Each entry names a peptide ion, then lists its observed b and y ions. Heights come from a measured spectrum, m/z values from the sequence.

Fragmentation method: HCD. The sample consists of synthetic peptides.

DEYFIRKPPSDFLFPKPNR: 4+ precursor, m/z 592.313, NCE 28
175.119:17% [y1];193.611:6% [y3++];245.077:39% [b2];306.185:25% [y5++]
379.719:10% [y6++];386.215:50% [y3];408.140:16% [b3];472.254:59% [y12+++]
509.795:11% [y8++];514.310:10% [y4];525.274:11% [b8++];536.940:6% [b13+++]
567.309:22% [y9++];604.681:15% [y15+++];611.362:57% [y5];653.704:41% [y16+++]
659.351:34% [y11++];674.830:13% [b11++];707.878:24% [y12++];708.058:100% [y17+++]
748.364:26% [b12++];758.431:33% [y6];804.906:25% [b13++];878.441:20% [b14++]
906.518:10% [y15++];952.489:16% [b7]

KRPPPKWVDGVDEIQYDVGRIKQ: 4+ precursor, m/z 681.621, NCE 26
147.076:100% [y1];275.171:10% [y2];285.203:25% [b2];350.727:16% [y6++]
352.732:19% [b6++];445.772:31% [b7++];489.772:18% [y8++];495.306:45% [b8++]
502.268:9% [b13+++];552.819:31% [b9++];553.801:12% [y9++];581.330:6% [b10++]
582.649:9% [b15+++];601.378:27% [y5];630.864:12% [b11++];674.865:8% [y11++]
675.346:24% [b17+++];688.378:20% [b12++];700.446:17% [y6];704.457:32% [b6]
732.378:13% [y12++];752.899:71% [b13++];809.441:46% [b14++];810.423:43% [y14++]
813.760:17% [y21+++];815.473:30% [y7];817.104:7% [b21+++];859.803:46% [b22+++]
867.936:59% [y15++];873.470:38% [b15++];917.471:45% [y16++];978.537:29% [y8]
1010.510:9% [y17++];1012.515:14% [b17++]

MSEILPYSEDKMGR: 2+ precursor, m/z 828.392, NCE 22
175.119:2% [y1];348.122:12% [b3];461.206:29% [b4];491.276:4% [y4]
541.750:13% [y9++];574.291:17% [b5];598.292:10% [y10++];606.303:4% [y5]
654.834:10% [y11++];719.356:7% [y12++];762.872:4% [y13++];822.377:6% [y7]
985.441:5% [y8];1082.494:100% [y9];1195.578:16% [y10]

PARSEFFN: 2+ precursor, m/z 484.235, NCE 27
133.061:86% [y1];169.097:2% [b2];206.619:1% [b4++];271.140:5% [b5++]
280.129:26% [y2];325.198:4% [b3];344.674:26% [b6++];412.230:2% [b4]
418.208:11% [b7++];427.198:2% [y3];541.273:30% [b5];688.341:100% [b6]
799.373:4% [y6];835.410:80% [b7];870.410:7% [y7]

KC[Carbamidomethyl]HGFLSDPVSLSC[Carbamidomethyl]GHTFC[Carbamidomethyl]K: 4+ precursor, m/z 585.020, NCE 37
147.113:65% [y1];242.110:12% [b4++];289.133:16% [b2];307.143:57% [y2]
315.644:32% [b5++];372.187:52% [b6++];381.187:12% [b10+++];415.703:22% [b7++]
426.192:30% [b3];454.212:44% [y3];464.885:14% [y12+++];473.216:59% [b8++]
483.213:29% [b4];498.705:76% [y8++];521.742:16% [b9++];555.247:62% [y9++]
555.260:62% [y4];571.277:11% [b10++];598.763:80% [y10++];630.282:58% [b5]
648.297:19% [y11++];692.318:30% [y5];696.824:29% [y12++];749.340:40% [y6]
830.398:14% [b7];909.371:44% [y7];945.425:48% [b8];996.403:100% [y8]
1109.487:17% [y9];1196.519:58% [y10]

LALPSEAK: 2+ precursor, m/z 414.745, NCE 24
147.113:15% [y1];185.128:64% [b2];218.150:7% [y2];266.142:7% [y5++]
298.213:9% [b3];322.684:24% [y6++];358.203:2% [y7++];434.225:5% [y4]
531.277:100% [y5];644.361:55% [y6];715.398:29% [y7]

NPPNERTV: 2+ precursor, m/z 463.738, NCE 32
118.086:1% [y1];212.103:7% [b2];219.134:1% [y2];309.156:2% [b3]
358.190:35% [y6++];375.235:5% [y3];405.199:1% [b7++];406.717:39% [y7++]
504.278:7% [y4];618.321:25% [y5];715.373:100% [y6];812.426:3% [y7]